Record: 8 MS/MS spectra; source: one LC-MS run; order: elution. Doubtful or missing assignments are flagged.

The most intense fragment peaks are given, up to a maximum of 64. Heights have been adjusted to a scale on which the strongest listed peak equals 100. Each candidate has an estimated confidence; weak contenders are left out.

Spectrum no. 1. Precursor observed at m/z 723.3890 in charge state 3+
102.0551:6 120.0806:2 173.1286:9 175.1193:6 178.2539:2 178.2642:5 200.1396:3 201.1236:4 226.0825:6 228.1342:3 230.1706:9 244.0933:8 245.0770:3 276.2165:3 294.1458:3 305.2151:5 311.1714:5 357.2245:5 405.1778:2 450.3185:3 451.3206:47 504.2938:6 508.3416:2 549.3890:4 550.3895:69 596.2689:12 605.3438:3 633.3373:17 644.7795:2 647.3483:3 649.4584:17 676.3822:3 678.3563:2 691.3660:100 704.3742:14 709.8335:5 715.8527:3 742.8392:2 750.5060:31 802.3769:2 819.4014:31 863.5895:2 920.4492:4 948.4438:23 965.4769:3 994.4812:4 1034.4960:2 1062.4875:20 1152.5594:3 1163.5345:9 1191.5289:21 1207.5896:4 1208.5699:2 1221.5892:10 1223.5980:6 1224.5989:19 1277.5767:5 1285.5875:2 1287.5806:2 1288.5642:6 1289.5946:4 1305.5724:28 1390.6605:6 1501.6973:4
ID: RVTFEADENENITVVK(+304.21) (confident, 99%)
Monoisotopic mass: 2167.1446 Da
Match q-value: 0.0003
Protein's organism: Mus musculus
Order not shown by the fragments: R1-T3
Fragment matches: imm(E) (102.0551); b2-NH3^2+ (120.0806); internal VT-CO (173.1286); internal NI-CO (200.1396); internal VT (201.1236); internal EN-H2O (226.0825); internal NI (228.1342); internal EN (244.0933); internal DE (245.0770); tag ion (305.2151); b3 (357.2245); y1 (451.3206); b4 (504.2938); y2 (550.3895); b10^2+ (596.2689); a5 (605.3438); b5 (633.3373); b11-NH3^2+ (644.7795); y3 (649.4584); a6 (676.3822); b6 (704.3742); b12^2+ (709.8335); y4 (750.5060); b7-NH3 (802.3769); b7 (819.4014); y5 (863.5895); a8 (920.4492); b8 (948.4438); a9 (1034.4960); b9 (1062.4875); a10 (1163.5345); b10 (1191.5289); a11 (1277.5767); b11 (1305.5724); b13-H2O (1501.6973)

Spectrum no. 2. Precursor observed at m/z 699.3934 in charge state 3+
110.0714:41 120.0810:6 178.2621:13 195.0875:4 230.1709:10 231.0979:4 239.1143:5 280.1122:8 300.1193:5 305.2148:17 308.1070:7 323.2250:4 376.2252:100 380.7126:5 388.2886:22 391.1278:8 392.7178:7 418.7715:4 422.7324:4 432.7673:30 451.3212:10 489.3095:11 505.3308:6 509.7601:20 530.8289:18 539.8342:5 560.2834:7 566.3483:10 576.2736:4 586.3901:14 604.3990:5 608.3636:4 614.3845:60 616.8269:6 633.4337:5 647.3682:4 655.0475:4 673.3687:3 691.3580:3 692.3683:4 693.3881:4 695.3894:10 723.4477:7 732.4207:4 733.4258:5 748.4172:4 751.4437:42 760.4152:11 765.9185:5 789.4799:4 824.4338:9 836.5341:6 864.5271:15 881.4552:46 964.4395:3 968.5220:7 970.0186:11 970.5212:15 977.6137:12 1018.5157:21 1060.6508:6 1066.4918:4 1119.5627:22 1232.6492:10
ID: (+304.21)-N(-17.03)LVHIITHGEEK(+304.21)D (leaning, 70%)
Fragment matches: imm(H) (110.0714); internal HG (195.0875); internal TH (239.1143); tag ion (305.2148); b4^2+ (376.2252); b5^2+ (432.7673); b6^2+ (489.3095); y6^2+ (509.7601); b7-H2O^2+ (530.8289); b7^2+ (539.8342); y7^2+ (560.2834); y2 (566.3483); a3 (586.3901); b8^2+ (608.3636); b3 (614.3845); y8^2+ (616.8269); y9^2+ (673.3687); precursor-H2O^3+ (693.3881); y3 (695.3894); a4 (723.4477); b4-H2O (733.4258); internal GEEK(+304.21) (748.4172); b4 (751.4437); b11^2+ (765.9185); y4 (824.4338); a5 (836.5341); b5 (864.5271); y5 (881.4552); b6 (977.6137); y6 (1018.5157); b7-H2O (1060.6508); y7 (1119.5627); y8 (1232.6492)

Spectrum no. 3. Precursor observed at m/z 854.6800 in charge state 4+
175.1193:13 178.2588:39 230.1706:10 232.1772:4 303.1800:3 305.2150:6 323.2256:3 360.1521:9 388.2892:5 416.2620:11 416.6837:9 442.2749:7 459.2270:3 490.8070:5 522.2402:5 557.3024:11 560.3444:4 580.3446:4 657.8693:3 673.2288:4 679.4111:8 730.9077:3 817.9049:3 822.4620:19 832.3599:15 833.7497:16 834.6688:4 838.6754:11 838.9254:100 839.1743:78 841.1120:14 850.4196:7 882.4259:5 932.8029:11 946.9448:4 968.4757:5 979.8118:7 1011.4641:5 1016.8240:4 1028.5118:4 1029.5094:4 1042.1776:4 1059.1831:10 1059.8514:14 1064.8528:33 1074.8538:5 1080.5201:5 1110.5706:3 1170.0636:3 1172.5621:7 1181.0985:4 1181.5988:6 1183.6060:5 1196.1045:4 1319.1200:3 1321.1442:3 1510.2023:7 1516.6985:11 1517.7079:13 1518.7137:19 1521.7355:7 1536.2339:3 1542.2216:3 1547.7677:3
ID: (+304.21)-HDC(+57.02)DLLREQYEEEQESK(+304.21)AELQR as its M+2 isotope (fairly confident, 90%)
Monoisotopic mass: 3412.6814 Da
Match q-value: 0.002
Protein's organism: Mus musculus
Order not shown by the fragments: C3-D4, L5-Y10, Q14-E19
Fragment matches: y1 (175.1193); y2 (303.1800); tag ion (305.2150); y3 (416.2620); b4^2+ (416.6837); b1 (442.2749); b2 (557.3024); b10^2+ (817.9049); b4 (832.3599); b11^2+ (882.4259); b12^2+ (946.9448); b13^2+ (1011.4641); b20-NH3^2+ (1547.7677)

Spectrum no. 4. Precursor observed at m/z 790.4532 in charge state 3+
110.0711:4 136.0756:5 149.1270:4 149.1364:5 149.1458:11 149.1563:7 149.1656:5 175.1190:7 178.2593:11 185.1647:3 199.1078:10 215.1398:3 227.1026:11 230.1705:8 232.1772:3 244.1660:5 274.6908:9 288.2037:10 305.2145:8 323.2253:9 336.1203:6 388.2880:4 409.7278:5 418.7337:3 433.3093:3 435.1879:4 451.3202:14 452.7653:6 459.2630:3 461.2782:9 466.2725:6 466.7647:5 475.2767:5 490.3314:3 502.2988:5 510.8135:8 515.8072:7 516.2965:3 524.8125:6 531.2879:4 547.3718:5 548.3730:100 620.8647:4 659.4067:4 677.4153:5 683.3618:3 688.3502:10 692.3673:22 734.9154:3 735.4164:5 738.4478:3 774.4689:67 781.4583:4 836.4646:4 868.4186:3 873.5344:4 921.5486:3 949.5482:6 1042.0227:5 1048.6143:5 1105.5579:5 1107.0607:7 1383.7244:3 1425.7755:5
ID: (+304.21)-KGMNTLVGYDLVPEPK(+304.21) (tentative, 55%); alternatively K(+304.21)GMNTLVGYDLVPEPK(+304.21) (tentative, 45%)
Localization is not certain.
Protein's organism: Mus musculus
Fragment matches for the leading candidate: imm(Y) (136.0756); internal PE-CO (199.1078); internal TL (215.1398); internal PE (227.1026); y2^2+ (274.6908); tag ion (305.2145); internal GYD (336.1203); b5-H2O^2+ (409.7278); b5^2+ (418.7337); b1 (433.3093); internal VGYD (435.1879); y1 (451.3202); b6-H2O^2+ (466.2725); b6-NH3^2+ (466.7647); b6^2+ (475.2767); b2 (490.3314); b7-H2O^2+ (515.8072); b7-NH3^2+ (516.2965); b7^2+ (524.8125); y2 (548.3730); y3-H2O (659.4067); y3 (677.4153); b10-H2O^2+ (683.3618); b10^2+ (692.3673); b4 (735.4164); y4 (774.4689); b5 (836.4646); y5 (873.5344); a6 (921.5486); b6 (949.5482); b7 (1048.6143); b10 (1383.7244)

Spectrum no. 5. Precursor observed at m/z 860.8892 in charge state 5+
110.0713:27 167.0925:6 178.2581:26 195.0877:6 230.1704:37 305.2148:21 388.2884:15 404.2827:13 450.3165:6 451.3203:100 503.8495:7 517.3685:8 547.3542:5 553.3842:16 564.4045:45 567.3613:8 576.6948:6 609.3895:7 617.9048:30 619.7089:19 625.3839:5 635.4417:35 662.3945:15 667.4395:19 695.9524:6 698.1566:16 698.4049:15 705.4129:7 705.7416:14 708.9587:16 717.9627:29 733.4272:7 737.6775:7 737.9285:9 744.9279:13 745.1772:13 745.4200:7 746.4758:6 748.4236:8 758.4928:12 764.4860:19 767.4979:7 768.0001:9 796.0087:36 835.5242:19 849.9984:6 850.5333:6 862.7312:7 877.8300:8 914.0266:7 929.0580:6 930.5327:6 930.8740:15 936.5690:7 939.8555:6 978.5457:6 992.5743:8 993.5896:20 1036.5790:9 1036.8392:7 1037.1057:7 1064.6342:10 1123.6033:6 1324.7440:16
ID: (+304.21)-VIK(+304.21)GVEVTVGHEQEEGGK(+304.21)WPYAGTAEAIK(+304.21) as its M+1 isotope (fairly confident, 95%); alternatively (+304.21)-VIK(+304.21)GVEVTVGHEQ(+0.98)EEGGK(+304.21)WPYAGTAEAIK(+304.21) (doubtful, 5%)
The extra dalton could be deamidation or an isotope peak.
Monoisotopic mass: 4298.4057 Da
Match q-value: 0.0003
Order not shown by the fragments: K3-G4, G16-K18, P20-Y21
Fragment matches for the leading candidate: imm(H) (110.0713); internal GH-CO (167.0925); internal GH (195.0877); tag ion (305.2148); b1 (404.2827); y1 (451.3203); b4^2+ (503.8495); b2 (517.3685); internal GGK(+304.21) (547.3542); b5^2+ (553.3842); y2 (564.4045); b11^3+ (576.6948); b6-NH3^2+ (609.3895); b6^2+ (617.9048); b12^3+ (619.7089); y3 (635.4417); b13^3+ (662.3945); b7^2+ (667.4395); b14^3+ (705.4129); b14^3+ M+1 (705.7416); b8-H2O^2+ (708.9587); b8^2+ (717.9627); internal GGK(+304.21)W (733.4272); y4-H2O (746.4758); b15^3+ (748.4236); b9-H2O^2+ (758.4928); y4 (764.4860); b9^2+ (767.4979); b9^2+ M+1 (768.0001); b10^2+ (796.0087); y5 (835.5242); b12^2+ (929.0580); b18^3+ (930.5327); b18^3+ M+1 (930.8740); y6 (936.5690); b19^3+ (992.5743); y7 (993.5896); y8 (1064.6342); y10 (1324.7440)

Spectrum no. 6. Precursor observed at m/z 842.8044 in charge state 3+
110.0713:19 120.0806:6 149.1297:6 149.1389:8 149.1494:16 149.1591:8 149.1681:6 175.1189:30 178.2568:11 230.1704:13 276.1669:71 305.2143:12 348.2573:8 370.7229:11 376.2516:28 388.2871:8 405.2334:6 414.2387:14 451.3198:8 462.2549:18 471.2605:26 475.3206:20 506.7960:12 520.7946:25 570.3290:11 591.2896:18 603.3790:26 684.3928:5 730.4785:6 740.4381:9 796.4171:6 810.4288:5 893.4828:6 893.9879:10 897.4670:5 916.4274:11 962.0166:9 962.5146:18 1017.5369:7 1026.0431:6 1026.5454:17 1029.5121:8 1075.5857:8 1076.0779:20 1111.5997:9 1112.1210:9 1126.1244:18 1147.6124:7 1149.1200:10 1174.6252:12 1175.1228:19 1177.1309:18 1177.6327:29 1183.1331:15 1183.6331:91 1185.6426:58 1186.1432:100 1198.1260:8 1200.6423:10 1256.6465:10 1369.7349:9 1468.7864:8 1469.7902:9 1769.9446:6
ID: (+304.21)-AVQHSNVVINLIGREWETR as its M+1 isotope (confident, 99%)
Monoisotopic mass: 2524.3835 Da
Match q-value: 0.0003
Protein's organism: Mus musculus
Order not shown by the fragments: I9-E15, W16-E17
Fragment matches: imm(H) (110.0713); y1 (175.1189); y2 (276.1669); tag ion (305.2143); a1 (348.2573); b4^2+ (370.7229); b1 (376.2516); b5-H2O^2+ (405.2334); b5^2+ (414.2387); b6-H2O^2+ (462.2549); b6^2+ (471.2605); b2 (475.3206); b7^2+ (520.7946); b8^2+ (570.3290); y4 (591.2896); b3 (603.3790); b4 (740.4381); y15^2+ (893.4828); y15^2+ M+1 (893.9879); y7-NH3 (916.4274); y16^2+ (962.0166); y16^2+ M+1 (962.5146); y17-NH3^2+ (1017.5369); y17^2+ (1026.0431); y17^2+ M+1 (1026.5454); y8-NH3 (1029.5121); y18^2+ (1075.5857); y18^2+ M+1 (1076.0779); y10-NH3 (1256.6465); y11-NH3 (1369.7349); y12-NH3 (1468.7864); y12-NH3 M+1 (1469.7902)

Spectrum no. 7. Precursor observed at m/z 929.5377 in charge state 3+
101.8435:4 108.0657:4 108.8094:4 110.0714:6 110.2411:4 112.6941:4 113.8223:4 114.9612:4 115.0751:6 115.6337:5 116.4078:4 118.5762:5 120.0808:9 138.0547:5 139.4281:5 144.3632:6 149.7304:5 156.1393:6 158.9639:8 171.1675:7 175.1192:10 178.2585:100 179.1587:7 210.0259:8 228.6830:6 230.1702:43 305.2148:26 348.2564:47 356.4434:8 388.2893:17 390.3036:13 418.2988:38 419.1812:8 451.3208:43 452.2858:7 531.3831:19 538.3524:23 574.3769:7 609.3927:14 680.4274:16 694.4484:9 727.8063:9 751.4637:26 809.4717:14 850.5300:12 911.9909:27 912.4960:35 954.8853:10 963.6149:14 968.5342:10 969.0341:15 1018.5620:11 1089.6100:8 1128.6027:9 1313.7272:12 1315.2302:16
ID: (+304.21)-IIYDDSK(+304.21)TYDLVAAASK(+304.21) as its M+1 isotope (confident, 99%)
Monoisotopic mass: 2784.5731 Da
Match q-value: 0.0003
Protein's organism: Mus musculus
Order not shown by the fragments: D5-D10
Fragment matches: tag ion (305.2148); a1 (390.3036); b1 (418.2988); y1 (451.3208); b2 (531.3831); y2 (538.3524); y3 (609.3927); y4 (680.4274); b3 (694.4484); y5 (751.4637); b4 (809.4717); y6 (850.5300); b10^2+ (911.9909); b10^2+ M+1 (912.4960); y7 (963.6149); b11^2+ (968.5342); b11^2+ M+1 (969.0341)

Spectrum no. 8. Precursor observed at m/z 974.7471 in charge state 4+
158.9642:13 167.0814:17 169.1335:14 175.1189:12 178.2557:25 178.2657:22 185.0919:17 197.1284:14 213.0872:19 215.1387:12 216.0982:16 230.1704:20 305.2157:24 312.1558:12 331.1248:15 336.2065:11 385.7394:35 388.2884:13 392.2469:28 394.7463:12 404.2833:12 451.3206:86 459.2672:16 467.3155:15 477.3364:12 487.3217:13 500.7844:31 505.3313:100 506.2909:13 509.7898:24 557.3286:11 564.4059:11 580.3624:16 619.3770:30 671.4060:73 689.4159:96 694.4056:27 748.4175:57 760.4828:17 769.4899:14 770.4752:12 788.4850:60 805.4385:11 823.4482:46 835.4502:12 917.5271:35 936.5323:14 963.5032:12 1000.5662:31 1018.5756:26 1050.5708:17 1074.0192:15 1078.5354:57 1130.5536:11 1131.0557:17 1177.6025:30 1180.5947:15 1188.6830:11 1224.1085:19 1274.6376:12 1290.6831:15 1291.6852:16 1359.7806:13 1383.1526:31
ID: (+304.21)-NSLESQDVLTN(+0.98)QEDGPSISESPVLNIENEK(+304.21) as its M+1 isotope (leaning, 65%); alternatively (+304.21)-NSLESQDVLTNQ(+0.98)EDGPSISESPVLNIENEK(+304.21) as its M+1 isotope (doubtful, 15%); alternatively (+304.21)-NSLESQDVLTNQEDGPSISESPVLNIENEK(+304.21) as its M+2 isotope (doubtful, 10%)
The extra dalton could be deamidation or an isotope peak.
Protein's organism: Mus musculus
Fragment matches for the leading candidate: tag ion (305.2157); internal SQD (331.1248); y1 (451.3206); b2 (506.2909); y2 (580.3624); b3 (619.3770); y3 (694.4056); b4 (748.4175); y4-H2O (805.4385); y4 (823.4482); b5 (835.4502); y5 (936.5323); b6 (963.5032); y6 (1050.5708); b7 (1078.5354); b8 (1177.6025); b9 (1290.6831); b9 M+1 (1291.6852); y9 (1359.7806)

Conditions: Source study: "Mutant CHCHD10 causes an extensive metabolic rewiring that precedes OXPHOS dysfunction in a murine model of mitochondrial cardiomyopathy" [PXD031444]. The sample originates from Mus musculus. Recorded for this sample: material: heart. Proteins were digested with trypsin. Spectra were recorded on Orbitrap Fusion Lumos using HCD fragmentation.